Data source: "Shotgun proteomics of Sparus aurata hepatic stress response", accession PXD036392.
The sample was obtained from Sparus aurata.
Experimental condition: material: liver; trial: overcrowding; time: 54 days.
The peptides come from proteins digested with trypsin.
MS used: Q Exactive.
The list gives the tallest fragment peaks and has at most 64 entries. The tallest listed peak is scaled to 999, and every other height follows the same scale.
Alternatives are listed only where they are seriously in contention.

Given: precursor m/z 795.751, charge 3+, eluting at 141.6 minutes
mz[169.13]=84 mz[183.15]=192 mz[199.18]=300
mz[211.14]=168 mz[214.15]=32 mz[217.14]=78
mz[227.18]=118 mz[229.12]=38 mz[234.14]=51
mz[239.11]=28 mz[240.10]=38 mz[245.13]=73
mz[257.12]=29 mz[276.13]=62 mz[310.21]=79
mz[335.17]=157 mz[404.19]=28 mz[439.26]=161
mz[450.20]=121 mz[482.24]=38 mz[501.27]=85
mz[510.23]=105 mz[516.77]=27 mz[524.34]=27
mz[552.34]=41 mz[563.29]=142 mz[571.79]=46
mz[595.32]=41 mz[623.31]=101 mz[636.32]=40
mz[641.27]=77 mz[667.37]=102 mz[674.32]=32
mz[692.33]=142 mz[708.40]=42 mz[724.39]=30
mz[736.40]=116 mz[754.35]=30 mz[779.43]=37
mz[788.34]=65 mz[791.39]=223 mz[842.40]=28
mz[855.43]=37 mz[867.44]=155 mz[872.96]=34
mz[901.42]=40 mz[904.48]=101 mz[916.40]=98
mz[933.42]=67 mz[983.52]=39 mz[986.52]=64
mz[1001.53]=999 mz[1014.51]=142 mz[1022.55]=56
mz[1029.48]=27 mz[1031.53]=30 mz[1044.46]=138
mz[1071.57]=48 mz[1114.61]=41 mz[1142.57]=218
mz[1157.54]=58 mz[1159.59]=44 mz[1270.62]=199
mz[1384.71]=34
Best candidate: LLSDGHLMFQQIPLVEIDGMK with an M+1 precursor
Assignment confidence: 0.90
Mods: none | Molecular formula: C107H174N26O31S2 | Theoretical neutral mass: 2383.2280 Da | Explained intensity: 77% | Neutral mass: 2384.231 Da (M+1 peak) | Stretches of unproven order: S3-H6, G19-K21
Fragment annotation: y9 = 1001.53; a2 = 199.18; y7 = 791.39; b10 = 1142.57; b11 = 1270.62; int. IP-CO = 183.15; int. IP = 211.14; int. PLVE = 439.26; y3 = 335.17; b8 = 867.44; y6 = 692.33; b9 = 1014.51; y5 = 563.29; y4 = 450.20; b2 = 227.18; b7 = 736.40; int. PLVEID = 667.37; y8 = 904.48; b6 = 623.31; y9(2+) = 501.27; int. PLV = 310.21; int. LM-CO = 217.14; int. LM = 245.13; a9 = 986.52; int. FQ = 276.13; b10(2+) = 571.79; a7 = 708.40; int. PLVEI = 552.34; y10 = 1114.61; a6 = 595.32; y9-H2O = 983.52; int. VE = 229.12; y15-NH3(2+) = 872.96; y6-H2O = 674.32; int. QQ = 257.12; int. FQQ = 404.19